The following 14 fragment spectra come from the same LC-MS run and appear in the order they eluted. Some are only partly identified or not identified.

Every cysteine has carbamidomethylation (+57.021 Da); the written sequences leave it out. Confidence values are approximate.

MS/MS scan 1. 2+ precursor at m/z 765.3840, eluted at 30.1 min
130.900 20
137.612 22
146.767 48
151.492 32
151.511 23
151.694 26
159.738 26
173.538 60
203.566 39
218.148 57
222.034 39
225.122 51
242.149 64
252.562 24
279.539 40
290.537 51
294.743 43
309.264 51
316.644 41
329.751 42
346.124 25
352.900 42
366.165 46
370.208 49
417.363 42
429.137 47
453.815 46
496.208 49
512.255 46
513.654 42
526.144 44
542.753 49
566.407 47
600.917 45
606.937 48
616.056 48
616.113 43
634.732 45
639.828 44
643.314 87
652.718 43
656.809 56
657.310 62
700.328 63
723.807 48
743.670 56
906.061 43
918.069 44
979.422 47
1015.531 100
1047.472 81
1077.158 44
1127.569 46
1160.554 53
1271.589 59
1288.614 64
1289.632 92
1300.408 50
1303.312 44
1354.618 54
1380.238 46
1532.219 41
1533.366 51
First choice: IQQLNFRDCHAK
Posterior probability: 90%
Modifications: only the fixed ones | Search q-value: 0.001
Fragment assignments:
- y2, 218.148
- y8, 1047.472
- y9, 1160.554
- y10, 1288.614
- b2, 242.149
- b3, 370.208
- b8, 1015.531
- b10^2, 656.809
- y10-NH3, 1271.589
- y11-NH3^2, 700.328
- b2-NH3, 225.122
- b10^2 iso1, 657.310

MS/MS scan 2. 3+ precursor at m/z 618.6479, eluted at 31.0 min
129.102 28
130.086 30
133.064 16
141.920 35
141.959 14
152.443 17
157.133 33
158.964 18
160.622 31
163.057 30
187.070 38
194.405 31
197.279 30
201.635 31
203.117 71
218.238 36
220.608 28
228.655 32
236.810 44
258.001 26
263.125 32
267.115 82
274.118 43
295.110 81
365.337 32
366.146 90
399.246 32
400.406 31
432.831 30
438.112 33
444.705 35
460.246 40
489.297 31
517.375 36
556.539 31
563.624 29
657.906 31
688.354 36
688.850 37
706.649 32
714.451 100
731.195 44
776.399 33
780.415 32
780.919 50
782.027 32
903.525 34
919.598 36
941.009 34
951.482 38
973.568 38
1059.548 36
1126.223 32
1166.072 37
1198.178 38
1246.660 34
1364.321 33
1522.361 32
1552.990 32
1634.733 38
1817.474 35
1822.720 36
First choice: M[Oxidation]FALESGEASTPKDKVK
Posterior probability: 90%
Modifications: oxidation on M1 | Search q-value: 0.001
Fragment assignments:
- y4, 489.297
- y6, 714.451
- y9, 973.568
- y12, 1246.660
- y13^2, 688.354
- y15^2, 780.415
- b2, 295.110
- b3, 366.146
- y1-H2O, 129.102
- y1-NH3, 130.086
- y7-H2O^2, 399.246
- a2, 267.115
- y13^2 iso1, 688.850
- y15^2 iso1, 780.919

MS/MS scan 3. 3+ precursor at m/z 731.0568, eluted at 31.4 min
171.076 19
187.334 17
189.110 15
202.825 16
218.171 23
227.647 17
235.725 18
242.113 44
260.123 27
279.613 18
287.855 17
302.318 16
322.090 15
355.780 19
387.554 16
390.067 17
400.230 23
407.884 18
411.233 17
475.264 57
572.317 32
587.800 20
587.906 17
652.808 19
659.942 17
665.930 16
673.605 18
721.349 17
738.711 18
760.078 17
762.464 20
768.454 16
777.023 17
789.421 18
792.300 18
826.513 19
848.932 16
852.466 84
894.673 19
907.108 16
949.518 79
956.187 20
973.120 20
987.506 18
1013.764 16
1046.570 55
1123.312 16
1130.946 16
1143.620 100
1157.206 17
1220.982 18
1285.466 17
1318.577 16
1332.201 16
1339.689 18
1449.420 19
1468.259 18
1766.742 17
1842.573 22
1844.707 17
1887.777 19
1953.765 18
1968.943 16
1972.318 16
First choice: TSAVQYAAKQPPPPQQVPQR
Posterior probability: 90%
Modifications: none | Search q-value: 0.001
Fragment assignments:
- y3, 400.230
- y7, 852.466
- y8, 949.518
- y8^2, 475.264
- y9, 1046.570
- y10, 1143.620
- y10^2, 572.317
- b3, 260.123
- b7, 721.349
- b13, 1339.689
- b2-H2O, 171.076
- b3-H2O, 242.113

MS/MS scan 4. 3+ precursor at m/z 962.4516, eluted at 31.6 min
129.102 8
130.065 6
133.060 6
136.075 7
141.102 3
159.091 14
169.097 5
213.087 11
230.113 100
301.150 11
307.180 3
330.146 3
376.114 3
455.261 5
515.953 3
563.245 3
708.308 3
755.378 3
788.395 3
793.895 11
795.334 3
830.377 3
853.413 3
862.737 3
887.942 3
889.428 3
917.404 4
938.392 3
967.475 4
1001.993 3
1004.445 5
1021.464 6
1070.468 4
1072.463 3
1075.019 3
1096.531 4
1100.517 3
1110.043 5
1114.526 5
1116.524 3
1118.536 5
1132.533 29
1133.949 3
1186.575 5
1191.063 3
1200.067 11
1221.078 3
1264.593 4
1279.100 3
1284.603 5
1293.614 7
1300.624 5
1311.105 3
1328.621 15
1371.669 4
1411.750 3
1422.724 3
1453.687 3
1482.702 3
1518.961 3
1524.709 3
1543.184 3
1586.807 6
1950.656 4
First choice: ESGAGGGRASSSKPAASKPSYSQSYWAPN
Posterior probability: 99%
Modifications: none | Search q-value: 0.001
Fragment assignments:
- y1, 133.060
- y2, 230.113
- y3, 301.150
- b10, 830.377
- b11, 917.404
- b12, 1004.445
- b13, 1132.533
- b15, 1300.624
- b16, 1371.669
- b18, 1586.807
- b18^2, 793.895
- b21^2, 967.475
- b23^2, 1075.019
- b24^2, 1118.536
- b25^2, 1200.067
- b27^2, 1328.621
- y2-NH3, 213.087
- b13-H2O, 1114.526
- b22-H2O^2, 1001.993
- b25-H2O^2, 1191.063
- b26-NH3^2, 1284.603
- internal-PA-CO, 141.102
- internal-PA, 169.097
- internal-PAASK, 455.261
- internal-PSYSQ, 563.245
- imm(Y), 136.075
- imm(W), 159.091

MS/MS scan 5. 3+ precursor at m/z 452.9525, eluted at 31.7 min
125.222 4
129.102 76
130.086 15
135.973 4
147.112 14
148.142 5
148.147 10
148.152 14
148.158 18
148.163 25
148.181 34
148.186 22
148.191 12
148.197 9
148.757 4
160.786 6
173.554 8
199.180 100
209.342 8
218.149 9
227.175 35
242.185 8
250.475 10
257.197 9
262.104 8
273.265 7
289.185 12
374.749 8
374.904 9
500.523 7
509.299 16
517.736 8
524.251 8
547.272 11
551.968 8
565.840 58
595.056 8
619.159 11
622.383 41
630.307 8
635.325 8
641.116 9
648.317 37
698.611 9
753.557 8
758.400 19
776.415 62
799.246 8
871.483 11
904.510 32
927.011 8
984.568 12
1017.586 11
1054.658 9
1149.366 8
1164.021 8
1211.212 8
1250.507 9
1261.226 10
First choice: LLLLKKTEEAAK
Posterior probability: 99%
Modifications: none | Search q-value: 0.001
Fragment assignments:
- y1, 147.112
- y2, 218.149
- y3, 289.185
- y5, 547.272
- y6, 648.317
- y7, 776.415
- y8, 904.510
- y9, 1017.586
- y9^2, 509.299
- y10^2, 565.840
- y11^2, 622.383
- b2, 227.175
- y1-H2O, 129.102
- y1-NH3, 130.086
- y6-H2O, 630.307
- y7-H2O, 758.400
- a2, 199.180
- internal-LK, 242.185
- internal-KK, 257.197

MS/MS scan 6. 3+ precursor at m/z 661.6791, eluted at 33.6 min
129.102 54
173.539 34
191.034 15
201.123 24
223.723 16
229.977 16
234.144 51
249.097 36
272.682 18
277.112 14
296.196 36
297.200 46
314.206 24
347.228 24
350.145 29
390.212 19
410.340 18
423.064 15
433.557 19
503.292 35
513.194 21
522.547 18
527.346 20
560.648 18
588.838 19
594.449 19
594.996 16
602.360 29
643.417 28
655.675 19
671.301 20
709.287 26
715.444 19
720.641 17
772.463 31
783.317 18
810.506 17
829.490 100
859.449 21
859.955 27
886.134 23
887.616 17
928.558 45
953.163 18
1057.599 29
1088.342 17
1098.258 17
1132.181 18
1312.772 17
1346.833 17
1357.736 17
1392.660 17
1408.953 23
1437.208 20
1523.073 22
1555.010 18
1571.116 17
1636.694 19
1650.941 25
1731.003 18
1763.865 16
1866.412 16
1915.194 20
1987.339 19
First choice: QHTTSGDAKEVGGLVLSAGR
Posterior probability: 90%
Modifications: none | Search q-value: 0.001
Fragment assignments:
- y4, 390.212
- y5, 503.292
- y6, 602.360
- y7, 715.444
- y8, 772.463
- y9, 829.490
- y10, 928.558
- y11, 1057.599
- y18^2, 859.449
- b2-NH3, 249.097
- b3-NH3, 350.145
- b7-H2O, 709.287
- precursor-H2O^3, 655.675
- y18^2 iso1, 859.955

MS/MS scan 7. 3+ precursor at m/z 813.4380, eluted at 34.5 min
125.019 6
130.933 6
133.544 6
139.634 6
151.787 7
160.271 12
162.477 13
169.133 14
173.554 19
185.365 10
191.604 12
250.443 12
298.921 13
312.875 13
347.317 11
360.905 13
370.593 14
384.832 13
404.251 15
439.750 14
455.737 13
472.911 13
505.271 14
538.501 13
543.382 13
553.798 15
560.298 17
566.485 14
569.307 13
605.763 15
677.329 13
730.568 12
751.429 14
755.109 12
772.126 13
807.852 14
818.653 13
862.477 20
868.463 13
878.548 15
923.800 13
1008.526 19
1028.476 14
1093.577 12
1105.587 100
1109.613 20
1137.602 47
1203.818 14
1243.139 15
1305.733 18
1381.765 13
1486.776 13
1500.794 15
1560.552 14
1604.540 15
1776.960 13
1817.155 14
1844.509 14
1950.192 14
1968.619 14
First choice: LAEQQARAPTAPVPEQLSFKEK
Posterior probability: 90%
Modifications: none | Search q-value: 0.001
Fragment assignments:
- y3, 404.251
- y6, 751.429
- y8, 1008.526
- y9, 1105.587
- b8, 868.463
- b11, 1137.602
- b11^2, 569.307
- y7-NH3, 862.477
- b11-H2O^2, 560.298
- a11, 1109.613

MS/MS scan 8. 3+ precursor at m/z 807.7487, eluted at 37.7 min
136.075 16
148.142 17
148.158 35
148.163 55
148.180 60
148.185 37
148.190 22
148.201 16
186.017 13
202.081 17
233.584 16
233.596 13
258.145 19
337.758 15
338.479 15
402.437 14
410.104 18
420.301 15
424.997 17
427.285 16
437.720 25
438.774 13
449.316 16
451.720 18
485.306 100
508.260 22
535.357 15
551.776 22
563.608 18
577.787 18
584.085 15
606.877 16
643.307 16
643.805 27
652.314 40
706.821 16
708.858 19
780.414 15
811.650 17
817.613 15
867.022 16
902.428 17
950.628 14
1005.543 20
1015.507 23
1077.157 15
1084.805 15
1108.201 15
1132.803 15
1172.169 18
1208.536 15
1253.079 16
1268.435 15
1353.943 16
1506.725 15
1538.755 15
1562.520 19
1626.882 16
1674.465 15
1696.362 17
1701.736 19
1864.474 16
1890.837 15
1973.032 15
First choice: SNMIRHYLSSNLYNSGVPLQK
Posterior probability: 90%
Modifications: none | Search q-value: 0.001
Fragment assignments:
- y4, 485.306
- y9, 1005.543
- b2, 202.081
- b7, 902.428
- b7^2, 451.720
- b8, 1015.507
- b8^2, 508.260
- b9^2, 551.776
- b11^2, 652.314
- b12^2, 708.858
- y2-NH3, 258.145
- b11-H2O^2, 643.307
- b11-NH3^2, 643.805
- imm(Y), 136.075

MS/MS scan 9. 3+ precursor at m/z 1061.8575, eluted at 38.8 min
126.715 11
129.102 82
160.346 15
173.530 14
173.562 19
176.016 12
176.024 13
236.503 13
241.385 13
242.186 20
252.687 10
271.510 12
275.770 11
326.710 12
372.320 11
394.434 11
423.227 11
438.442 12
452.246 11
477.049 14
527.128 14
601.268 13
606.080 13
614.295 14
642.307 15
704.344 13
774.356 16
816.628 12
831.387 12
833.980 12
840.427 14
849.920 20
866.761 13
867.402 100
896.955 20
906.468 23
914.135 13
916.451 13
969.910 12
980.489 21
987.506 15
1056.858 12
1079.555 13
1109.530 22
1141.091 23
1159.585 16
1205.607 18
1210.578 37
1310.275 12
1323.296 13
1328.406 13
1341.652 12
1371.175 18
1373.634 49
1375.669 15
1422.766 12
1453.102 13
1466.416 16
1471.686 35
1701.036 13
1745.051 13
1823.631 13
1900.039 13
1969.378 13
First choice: LKSDTNDENRPVAEKLYTELPETSFMR
Posterior probability: 90%
Modifications: none | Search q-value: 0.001
Fragment assignments:
- y7, 867.402
- y8, 980.489
- y9, 1109.530
- y10, 1210.578
- y11, 1373.634
- y19^2, 1141.091
- y20^2, 1205.607
- y25^2, 1471.686
- b2, 242.186
- b7, 774.356
- b17^2, 987.506
- b6-NH3, 642.307
- b15-H2O^2, 840.427
- b16-H2O^2, 896.955

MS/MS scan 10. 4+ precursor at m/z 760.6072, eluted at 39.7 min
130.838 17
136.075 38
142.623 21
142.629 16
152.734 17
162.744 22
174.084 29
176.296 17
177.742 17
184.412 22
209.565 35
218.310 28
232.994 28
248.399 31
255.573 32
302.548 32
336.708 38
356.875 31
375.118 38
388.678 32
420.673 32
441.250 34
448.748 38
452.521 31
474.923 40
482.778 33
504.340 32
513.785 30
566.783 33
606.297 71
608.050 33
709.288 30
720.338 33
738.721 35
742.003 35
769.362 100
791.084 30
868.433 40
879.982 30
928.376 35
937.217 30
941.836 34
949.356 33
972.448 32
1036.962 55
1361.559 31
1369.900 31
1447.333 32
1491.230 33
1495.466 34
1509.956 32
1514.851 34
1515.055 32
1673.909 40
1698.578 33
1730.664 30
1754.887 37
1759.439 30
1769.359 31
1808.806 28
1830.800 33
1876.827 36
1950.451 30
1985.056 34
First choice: YASDDYIPRHEGVPVDEEVVYGSWTR
Posterior probability: 60%
Other contenders: something else (confidence 40%)
Fragment assignments:
- y5, 606.297
- y6, 769.362
- y7, 868.433
- y12^2, 720.338
- b17^2, 972.448
- b18^2, 1036.962
- imm(Y), 136.075

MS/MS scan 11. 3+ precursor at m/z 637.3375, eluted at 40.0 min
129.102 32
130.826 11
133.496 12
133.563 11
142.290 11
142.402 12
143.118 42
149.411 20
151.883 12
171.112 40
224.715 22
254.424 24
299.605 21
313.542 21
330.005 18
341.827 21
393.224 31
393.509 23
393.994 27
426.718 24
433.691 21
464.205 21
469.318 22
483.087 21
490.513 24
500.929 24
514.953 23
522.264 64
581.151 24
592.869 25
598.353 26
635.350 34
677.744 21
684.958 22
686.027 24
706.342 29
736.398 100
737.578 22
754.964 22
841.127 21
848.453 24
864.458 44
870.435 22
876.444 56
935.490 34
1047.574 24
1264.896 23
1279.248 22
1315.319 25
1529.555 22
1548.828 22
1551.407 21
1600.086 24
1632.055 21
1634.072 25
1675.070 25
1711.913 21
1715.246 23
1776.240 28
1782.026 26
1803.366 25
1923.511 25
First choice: VAVAKYDEVAQTLEFAR
Posterior probability: 99%
Modifications: none | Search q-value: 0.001
Fragment assignments:
- y3, 393.224
- y4, 522.264
- y5, 635.350
- y6, 736.398
- y7, 864.458
- y8, 935.490
- b2, 171.112
- b5, 469.318
- b8, 876.444
- a2, 143.118
- a8, 848.453

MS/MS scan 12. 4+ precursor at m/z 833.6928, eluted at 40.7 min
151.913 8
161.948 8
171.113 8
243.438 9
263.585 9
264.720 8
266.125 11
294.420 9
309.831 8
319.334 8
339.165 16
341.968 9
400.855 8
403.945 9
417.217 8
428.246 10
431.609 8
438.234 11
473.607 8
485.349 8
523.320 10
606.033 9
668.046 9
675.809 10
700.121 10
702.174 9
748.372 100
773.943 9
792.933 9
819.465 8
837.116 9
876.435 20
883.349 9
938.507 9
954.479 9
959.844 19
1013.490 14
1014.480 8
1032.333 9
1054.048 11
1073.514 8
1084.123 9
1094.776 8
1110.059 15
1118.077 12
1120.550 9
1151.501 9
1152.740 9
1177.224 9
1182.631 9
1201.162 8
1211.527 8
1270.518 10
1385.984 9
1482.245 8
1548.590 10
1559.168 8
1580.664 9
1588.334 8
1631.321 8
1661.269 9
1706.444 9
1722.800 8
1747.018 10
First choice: TGPTVTLEVAKQGAM[Oxidation]LHGLATLLHQPAYNQR
Posterior probability: 60%
Other contenders: something else (confidence 40%)
Fragment assignments:
- y3, 417.217
- y6, 748.372
- y7, 876.435
- y8, 1013.490
- y19^2, 1054.048
- y20^2, 1118.077
- b24^3, 819.465
- b4-H2O, 339.165
- b5-H2O, 438.234

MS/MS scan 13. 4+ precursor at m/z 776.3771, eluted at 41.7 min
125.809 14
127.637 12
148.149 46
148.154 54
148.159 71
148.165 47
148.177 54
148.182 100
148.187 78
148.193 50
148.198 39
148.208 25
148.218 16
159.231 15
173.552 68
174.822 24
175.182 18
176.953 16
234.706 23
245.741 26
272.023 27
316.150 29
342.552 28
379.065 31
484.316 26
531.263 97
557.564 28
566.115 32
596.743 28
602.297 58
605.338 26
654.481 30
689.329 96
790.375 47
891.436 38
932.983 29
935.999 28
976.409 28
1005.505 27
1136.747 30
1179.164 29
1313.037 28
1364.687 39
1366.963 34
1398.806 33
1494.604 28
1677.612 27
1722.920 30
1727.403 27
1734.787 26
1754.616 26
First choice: SQEYDRLISSAIKEEYVEATTSAGNQGR
Posterior probability: 60%
Other contenders: something else (confidence 40%)
Fragment assignments:
- y5, 531.263
- y6, 602.297
- y7, 689.329
- y8, 790.375
- y9, 891.436
- b8, 1005.505

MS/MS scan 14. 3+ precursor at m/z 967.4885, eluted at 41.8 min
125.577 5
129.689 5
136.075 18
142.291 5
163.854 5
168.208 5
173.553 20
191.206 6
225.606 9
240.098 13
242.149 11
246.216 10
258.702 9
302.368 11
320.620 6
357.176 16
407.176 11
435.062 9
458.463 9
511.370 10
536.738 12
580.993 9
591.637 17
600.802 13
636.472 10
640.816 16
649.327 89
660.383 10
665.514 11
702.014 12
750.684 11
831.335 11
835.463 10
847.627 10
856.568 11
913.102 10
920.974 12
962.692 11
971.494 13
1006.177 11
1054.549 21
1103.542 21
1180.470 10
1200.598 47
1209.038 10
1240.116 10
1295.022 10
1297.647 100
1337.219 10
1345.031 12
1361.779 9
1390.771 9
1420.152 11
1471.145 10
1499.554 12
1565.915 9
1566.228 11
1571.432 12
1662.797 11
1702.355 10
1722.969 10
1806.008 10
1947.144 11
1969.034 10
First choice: ISLQQQIQDIYCLPPSNENQEKVR
Posterior probability: 60%
Other contenders: something else (confidence 40%)
Fragment assignments:
- y9, 1103.542
- y10, 1200.598
- y10^2, 600.802
- y11, 1297.647
- y11^2, 649.327
- b9, 1054.549
- y11-NH3^2, 640.816
- internal-IQD, 357.176
- imm(Y), 136.075

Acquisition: The digesting enzyme was trypsin. The experiment used Orbitrap Fusion as its mass spectrometer.